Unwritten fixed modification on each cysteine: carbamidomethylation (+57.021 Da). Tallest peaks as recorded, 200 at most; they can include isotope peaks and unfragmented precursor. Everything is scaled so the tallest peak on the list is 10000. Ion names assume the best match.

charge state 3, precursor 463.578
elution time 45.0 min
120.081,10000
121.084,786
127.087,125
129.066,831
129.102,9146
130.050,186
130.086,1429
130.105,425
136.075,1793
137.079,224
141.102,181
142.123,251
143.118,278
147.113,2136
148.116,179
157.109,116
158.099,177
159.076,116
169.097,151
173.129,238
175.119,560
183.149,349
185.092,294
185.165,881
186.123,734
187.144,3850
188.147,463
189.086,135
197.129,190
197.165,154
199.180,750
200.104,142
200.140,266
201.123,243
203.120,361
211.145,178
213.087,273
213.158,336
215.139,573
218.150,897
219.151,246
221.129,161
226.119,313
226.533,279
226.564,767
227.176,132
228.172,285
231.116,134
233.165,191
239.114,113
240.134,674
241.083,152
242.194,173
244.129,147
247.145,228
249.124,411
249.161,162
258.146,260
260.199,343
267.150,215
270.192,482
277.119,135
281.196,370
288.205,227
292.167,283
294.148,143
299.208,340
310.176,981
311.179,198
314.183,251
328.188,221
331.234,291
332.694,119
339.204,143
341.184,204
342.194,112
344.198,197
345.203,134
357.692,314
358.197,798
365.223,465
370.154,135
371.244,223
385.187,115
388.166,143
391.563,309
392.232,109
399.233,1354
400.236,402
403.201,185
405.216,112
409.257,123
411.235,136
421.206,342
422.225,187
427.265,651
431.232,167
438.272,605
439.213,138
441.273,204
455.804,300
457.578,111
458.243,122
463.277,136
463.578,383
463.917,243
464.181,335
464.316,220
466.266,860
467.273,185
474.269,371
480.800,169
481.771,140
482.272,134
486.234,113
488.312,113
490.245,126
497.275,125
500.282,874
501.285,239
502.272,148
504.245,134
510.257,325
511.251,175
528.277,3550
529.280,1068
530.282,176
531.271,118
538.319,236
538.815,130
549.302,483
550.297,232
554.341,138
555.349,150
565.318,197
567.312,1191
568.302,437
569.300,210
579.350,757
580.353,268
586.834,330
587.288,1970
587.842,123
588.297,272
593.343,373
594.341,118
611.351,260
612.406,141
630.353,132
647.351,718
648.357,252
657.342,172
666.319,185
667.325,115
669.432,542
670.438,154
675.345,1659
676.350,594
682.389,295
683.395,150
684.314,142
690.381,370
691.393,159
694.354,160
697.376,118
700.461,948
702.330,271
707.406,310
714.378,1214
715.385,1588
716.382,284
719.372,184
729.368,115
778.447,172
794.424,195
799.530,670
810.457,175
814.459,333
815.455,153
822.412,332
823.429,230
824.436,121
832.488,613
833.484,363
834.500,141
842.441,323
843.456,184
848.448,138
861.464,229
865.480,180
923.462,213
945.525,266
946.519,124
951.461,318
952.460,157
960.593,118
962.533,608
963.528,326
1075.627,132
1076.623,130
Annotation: y1 at 147.11; y2 at 310.18; y3 at 438.27; y4 at 567.31; y5 at 714.38; y5^2 at 357.69; y6^2 at 431.23; b2 at 270.19; b3 at 399.23; b4 at 528.28; b5 at 675.35; b6 at 822.41; b7 at 951.46; y1-H2O at 129.10; y1-NH3 at 130.09; y2-H2O at 292.17; y4-H2O at 549.30; y6-H2O^2 at 422.23; b2-NH3^2 at 127.09; b4-NH3 at 511.25; b5-H2O at 657.34; b6-NH3^2 at 403.20; b8-H2O^2 at 531.27; a2 at 242.19; a3 at 371.24; a4 at 500.28; a5 at 647.35; a7 at 923.46; parent-H2O^3 at 457.58; parent^3 at 463.58; internal EKY at 421.21; F immonium at 120.08; Y immonium at 136.08; F immonium isotope at 121.08; y1-H2O isotope at 130.11; Y immonium isotope at 137.08; y1 isotope at 148.12; y2 isotope at 311.18; b3 isotope at 400.24; parent^3 isotope at 463.92; a4 isotope at 501.29; b4 isotope at 529.28; b4 2nd isotope at 530.28; a5 isotope at 648.36; b5 isotope at 676.35; b7 isotope at 952.46
Suggested sequence: RIEEFFEKYK (0.99)
Molecular formula: C66H97N15O18
Monoisotopic mass: 1387.7136 Da
From protein: Type I restriction enzyme endonuclease subunit (Ferpe_0555, H9UAZ7)
Location: 751-760
Species: Fervidobacterium pennivorans
Likely interfering peptide: TIPDKYGPAIIAK [z=3] - b2 at 215.14; y2 at 218.15; y3 at 331.23; y6 at 612.41; y7 at 669.43; y8 at 832.49

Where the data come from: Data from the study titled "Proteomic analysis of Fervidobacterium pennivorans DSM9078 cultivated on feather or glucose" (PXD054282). The origin of the sample is Fervidobacterium pennivorans DSM 9078. Recorded for this sample: strain: DSM 9078; genome: CP003260. The proteins had been digested by trypsin. The data come from Orbitrap Exploris 480.